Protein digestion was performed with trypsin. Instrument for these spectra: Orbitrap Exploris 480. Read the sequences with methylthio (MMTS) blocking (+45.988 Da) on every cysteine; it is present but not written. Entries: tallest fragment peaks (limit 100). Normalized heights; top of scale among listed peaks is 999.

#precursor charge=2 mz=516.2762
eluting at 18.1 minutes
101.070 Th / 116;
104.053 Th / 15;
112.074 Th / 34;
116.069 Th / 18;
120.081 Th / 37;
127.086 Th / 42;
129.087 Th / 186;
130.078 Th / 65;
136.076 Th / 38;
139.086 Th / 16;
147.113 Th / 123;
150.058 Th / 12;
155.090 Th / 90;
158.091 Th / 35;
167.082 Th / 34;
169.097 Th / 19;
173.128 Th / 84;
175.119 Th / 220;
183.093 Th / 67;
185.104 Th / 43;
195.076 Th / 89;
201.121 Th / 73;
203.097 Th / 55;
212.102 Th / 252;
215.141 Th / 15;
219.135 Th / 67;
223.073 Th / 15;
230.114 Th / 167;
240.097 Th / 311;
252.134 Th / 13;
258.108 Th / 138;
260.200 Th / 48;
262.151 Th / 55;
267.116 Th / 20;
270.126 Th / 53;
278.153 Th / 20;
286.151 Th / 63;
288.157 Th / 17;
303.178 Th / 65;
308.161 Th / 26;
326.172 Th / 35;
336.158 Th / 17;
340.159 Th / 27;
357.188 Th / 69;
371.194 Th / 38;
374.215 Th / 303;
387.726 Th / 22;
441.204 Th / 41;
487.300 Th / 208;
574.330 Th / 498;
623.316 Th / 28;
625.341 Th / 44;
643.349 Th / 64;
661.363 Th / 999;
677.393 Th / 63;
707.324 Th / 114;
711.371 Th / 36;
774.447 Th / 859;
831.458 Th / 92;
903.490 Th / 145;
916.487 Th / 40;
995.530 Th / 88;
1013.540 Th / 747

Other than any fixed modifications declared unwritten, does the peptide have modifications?
The answer is no.

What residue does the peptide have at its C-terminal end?
Residue: arginine (R).

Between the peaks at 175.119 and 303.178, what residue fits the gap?
Peak-to-peak difference 128.059; matches glutamine (Q), residue mass 128.059.

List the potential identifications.
QELSSIAQR, 99%

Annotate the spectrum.
  175.119 y1
  303.178 y2
  374.215 y3
  487.300 y4
  574.330 y5
  661.363 y6
  774.447 y7
  387.726 y7++
  903.490 y8
  258.108 b2
  371.194 b3
  158.091 y1-NH3
  286.151 y2-NH3
  357.188 y3-NH3
  643.349 y6-H2O
  240.097 b2-H2O
  711.371 b7-H2O
  101.070 a1
  230.114 a2
  288.157 LSS internal

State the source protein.
Fructose-bisphosphate aldolase (aldob, A0AAD8CH28, Acipenser oxyrinchus), residues 14 to 22.

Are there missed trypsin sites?
Zero missed sites.